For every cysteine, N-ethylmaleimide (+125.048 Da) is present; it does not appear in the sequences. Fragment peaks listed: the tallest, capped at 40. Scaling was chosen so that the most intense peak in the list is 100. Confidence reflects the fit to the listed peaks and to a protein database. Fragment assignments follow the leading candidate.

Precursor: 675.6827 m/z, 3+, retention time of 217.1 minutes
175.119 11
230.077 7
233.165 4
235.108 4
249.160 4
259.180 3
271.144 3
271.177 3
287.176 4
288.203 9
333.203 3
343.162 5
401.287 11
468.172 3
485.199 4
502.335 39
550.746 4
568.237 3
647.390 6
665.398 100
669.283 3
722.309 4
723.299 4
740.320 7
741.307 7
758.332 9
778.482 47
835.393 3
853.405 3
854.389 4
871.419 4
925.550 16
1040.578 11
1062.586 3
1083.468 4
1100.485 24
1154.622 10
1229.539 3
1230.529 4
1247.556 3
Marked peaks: 175.12: y_1, 230.08: int. DN, 271.18: y_2-NH3, 288.20: y_2, 333.20: y_5 2+, 343.16: int. LND, 401.29: y_3, 468.17: b_5-NH3, 485.20: b_5, 502.34: y_4, 568.24: b_6-H2O, 647.39: y_5-H2O, 665.40: y_5, 669.28: b_7-H2O, 740.32: b_8-H2O, 741.31: b_8-NH3, 758.33: b_8, 778.48: y_6, 853.41: b_9-H2O, 854.39: b_9-NH3, 871.42: b_9, 925.55: y_7, 1040.58: y_8, 1083.47: b_11-NH3, 1100.49: b_11, 1154.62: y_9, 1229.54: b_12-H2O, 1230.53: b_12-NH3, 1247.56: b_12
Ranking:
  GPDNTTTALNDFLYTLLR [99%]
Modifications: none
Formula: C90H141N23O30
Theoretical neutral mass: 2024.0215 Da
Precursor error: +2.4 ppm
Explained intensity: 90%
Bonds covered: 11 of 17
Residues whose order the peaks leave open: G1-T5, T6-A8

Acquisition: The material is from Drosophila melanogaster. The sample: strain: S2R+; material: cells; genotype: control knockdown (lacZ dsRNA). Proteolysis: trypsin. Instrument: Q Exactive Plus; fragmentation: HCD.